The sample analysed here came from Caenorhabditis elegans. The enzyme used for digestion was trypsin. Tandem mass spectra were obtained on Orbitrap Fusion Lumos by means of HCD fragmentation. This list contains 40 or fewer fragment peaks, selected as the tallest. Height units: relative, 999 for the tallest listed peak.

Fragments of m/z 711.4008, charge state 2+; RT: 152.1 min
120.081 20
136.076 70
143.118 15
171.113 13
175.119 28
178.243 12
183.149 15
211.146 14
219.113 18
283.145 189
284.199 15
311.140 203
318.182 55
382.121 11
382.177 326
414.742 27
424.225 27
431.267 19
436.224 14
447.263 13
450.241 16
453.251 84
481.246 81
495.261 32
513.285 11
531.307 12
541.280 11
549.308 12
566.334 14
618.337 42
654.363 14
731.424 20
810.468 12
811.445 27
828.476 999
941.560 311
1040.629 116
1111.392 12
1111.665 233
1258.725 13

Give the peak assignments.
{"175.119": "y1", "531.307": "y4", "618.337": "y5", "731.424": "y6", "828.476": "y7", "414.742": "y7++", "941.560": "y8", "1040.629": "y9", "1111.665": "y10", "1258.725": "y11", "311.140": "b2", "382.177": "b3", "481.246": "b4", "810.468": "y7-H2O", "811.445": "y7-NH3", "283.145": "a2", "453.251": "a4", "143.118": "internal AV-CO", "171.113": "internal AV", "183.149": "internal IP-CO", "211.146": "internal IP", "219.113": "internal FA", "284.199": "internal AVI", "318.182": "internal FAV", "431.267": "internal FAVI", "541.280": "internal PISGW", "654.363": "internal PISGWL", "120.081": "immonium F", "136.076": "immonium Y"}

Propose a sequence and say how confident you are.
YFAVIPISGWLR
Conf.: 99%

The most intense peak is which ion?
m/z 828.476 corresponds to y7, i.e. the last 7 residues (PISGWLR), charge 1+.

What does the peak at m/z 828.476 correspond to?
Assignment for m/z 828.476: y7, i.e. the last 7 residues (PISGWLR), charge 1+.